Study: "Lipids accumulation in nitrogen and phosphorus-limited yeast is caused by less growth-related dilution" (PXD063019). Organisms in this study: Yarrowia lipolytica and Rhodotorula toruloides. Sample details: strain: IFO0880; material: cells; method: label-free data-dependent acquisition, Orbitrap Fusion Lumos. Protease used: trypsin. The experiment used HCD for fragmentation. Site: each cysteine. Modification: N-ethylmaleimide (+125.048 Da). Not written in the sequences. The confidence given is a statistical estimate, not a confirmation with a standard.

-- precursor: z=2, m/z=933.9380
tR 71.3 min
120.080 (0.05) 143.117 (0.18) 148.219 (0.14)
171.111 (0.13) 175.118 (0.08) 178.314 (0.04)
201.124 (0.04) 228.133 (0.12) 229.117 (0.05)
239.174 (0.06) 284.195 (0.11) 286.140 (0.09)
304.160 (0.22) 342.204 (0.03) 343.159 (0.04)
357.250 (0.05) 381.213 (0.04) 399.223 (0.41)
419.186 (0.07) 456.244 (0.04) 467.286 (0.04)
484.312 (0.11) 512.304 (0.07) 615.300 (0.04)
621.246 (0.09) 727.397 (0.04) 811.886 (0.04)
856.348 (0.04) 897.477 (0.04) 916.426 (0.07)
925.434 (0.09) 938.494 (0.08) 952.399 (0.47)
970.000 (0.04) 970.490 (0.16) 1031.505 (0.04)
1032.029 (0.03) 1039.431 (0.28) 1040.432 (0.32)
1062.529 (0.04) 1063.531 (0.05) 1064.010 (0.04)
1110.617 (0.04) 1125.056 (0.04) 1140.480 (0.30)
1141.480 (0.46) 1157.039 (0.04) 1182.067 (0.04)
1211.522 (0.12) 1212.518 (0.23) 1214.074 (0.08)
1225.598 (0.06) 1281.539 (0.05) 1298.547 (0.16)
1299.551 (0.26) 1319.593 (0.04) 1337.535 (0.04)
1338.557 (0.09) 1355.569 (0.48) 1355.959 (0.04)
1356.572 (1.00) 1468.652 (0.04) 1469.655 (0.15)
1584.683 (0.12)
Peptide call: GLLDIGSATSPSFSDDER [0.99]
Chemical formula: C78H123N21O32 | Theoretical neutral mass: 1865.8643 Da | Bond coverage: 13 of 17 | Precursor neutral mass: 1865.861 Da
Marked peaks: 120.080 (F immonium), 143.117 (a2), 171.111 (b2), 175.118 (y1), 201.124 (int. LD-CO), 229.117 (int. LD), 284.195 (b3), 286.140 (int. DIG), 304.160 (y2), 342.204 (int. LLD), 381.213 (b4-H2O), 399.223 (b4), 419.186 (y3), 484.312 (a5), 512.304 (b5), 621.246 (y5), 727.397 (b8), 925.434 (parent-NH3^2), 952.399 (y8), 1039.431 (y9), 1040.432 (y9 isotope), 1140.480 (y10), 1211.522 (y11), 1298.547 (y12), 1355.569 (y13), 1468.652 (y14)